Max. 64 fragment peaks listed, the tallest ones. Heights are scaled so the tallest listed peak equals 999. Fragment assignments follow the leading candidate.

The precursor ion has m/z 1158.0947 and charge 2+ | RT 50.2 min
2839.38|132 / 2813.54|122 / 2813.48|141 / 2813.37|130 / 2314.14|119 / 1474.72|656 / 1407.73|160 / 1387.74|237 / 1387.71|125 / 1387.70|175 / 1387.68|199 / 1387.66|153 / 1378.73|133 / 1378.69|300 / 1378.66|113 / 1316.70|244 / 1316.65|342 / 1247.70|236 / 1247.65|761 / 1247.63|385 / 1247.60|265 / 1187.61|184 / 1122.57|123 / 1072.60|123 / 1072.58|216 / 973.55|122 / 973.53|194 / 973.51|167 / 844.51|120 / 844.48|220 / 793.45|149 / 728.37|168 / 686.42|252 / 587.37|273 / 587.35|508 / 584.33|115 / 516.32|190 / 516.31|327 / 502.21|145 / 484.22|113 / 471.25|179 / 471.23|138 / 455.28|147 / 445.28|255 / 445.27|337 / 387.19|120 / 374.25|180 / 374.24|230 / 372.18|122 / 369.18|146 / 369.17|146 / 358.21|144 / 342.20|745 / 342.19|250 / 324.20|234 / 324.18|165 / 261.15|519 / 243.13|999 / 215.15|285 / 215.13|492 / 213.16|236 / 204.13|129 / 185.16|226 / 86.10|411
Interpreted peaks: 204.13 (y2); 261.15 (y3); 374.24 (y4); 445.27 (y5); 516.32 (y6); 587.35 (y7); 686.42 (y8); 844.48 (y10); 973.53 (y11); 1072.60 (y12); 1187.61 (y13); 1316.65 (y14); 1387.71 (y15); 1474.72 (y16); 243.13 (b2); 342.20 (b3); 584.33 (b5); 728.37 (b7); 324.20 (b3-H2O); 215.13 (a2); 86.10 (imm(L/I))
First choice: EIVLESGLSAEDVESAVAAALGGK
Confidence: almost certain, 99%
Monoisotopic mass: 2314.1904 Da
Precursor mass error: -6.7 ppm
Bonds covered: 18 of 23
Neutral mass: 2314.175 Da

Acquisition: Sample species: Streptomyces globisporus. Sample details: material: mycelium; setting: rhizosphere isolate of wild medicinal plants; medium: ISP-4 broth; time: 3 days growth; extract: intracellular proteins, tryptic digest. Proteolysis: trypsin. Acquired on TripleTOF 5600.